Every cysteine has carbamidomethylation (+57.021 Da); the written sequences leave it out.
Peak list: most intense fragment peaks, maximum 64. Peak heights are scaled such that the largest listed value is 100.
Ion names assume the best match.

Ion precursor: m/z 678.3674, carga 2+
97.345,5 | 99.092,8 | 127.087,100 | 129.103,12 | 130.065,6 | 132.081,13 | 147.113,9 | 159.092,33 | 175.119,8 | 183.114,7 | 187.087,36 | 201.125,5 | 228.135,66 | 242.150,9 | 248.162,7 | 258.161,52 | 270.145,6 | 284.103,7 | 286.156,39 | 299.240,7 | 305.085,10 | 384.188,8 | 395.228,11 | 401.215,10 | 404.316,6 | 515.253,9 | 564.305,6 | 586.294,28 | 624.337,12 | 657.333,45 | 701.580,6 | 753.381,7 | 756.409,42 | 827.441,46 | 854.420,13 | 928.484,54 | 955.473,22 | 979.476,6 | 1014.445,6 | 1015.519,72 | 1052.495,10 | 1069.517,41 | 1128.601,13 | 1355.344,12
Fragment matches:
175.119,y1 +R
401.215,y3 +PE
515.253,y4 +N
586.294,y5 +A
657.333,y6 +A
756.409,y7 +V
827.441,y8 +A
928.484,y9 +T
1015.519,y10 +S
1128.601,y11 +L
228.135,b3 +AGV
384.188,y3-NH3
183.114,LS-H2O internal
201.125,LS internal
242.150,AVA internal
Ranking:
* AGVLSTAVAANPER (99%)
Elemental formula: C57H98N18O20
Calculated mass: 1354.7205 Da
Share of listed intensity explained: 45%
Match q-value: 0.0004
Species: Sordaria macrospora
Order not shown by the fragments: A1-V3, P12-E13
Probable co-eluting peptide: VWNTTETQFTK, charge 2, m/z 677.83; its peaks: y1 147.113, y2 248.162, b2 286.156, y3 395.228, y5 624.337, y6 753.381, y8 955.473, y9 1069.517

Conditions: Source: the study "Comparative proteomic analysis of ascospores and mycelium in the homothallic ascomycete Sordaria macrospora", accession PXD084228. Sample source (organism): Sordaria macrospora. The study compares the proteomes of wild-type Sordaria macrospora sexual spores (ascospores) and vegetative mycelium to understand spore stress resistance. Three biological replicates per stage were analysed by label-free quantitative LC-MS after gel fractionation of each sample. Experimental condition: genotype: wild type; medium: SWG medium. Peptides were generated by digestion with trypsin. Mass spectrometer Q Exactive HF, fragmentation HCD.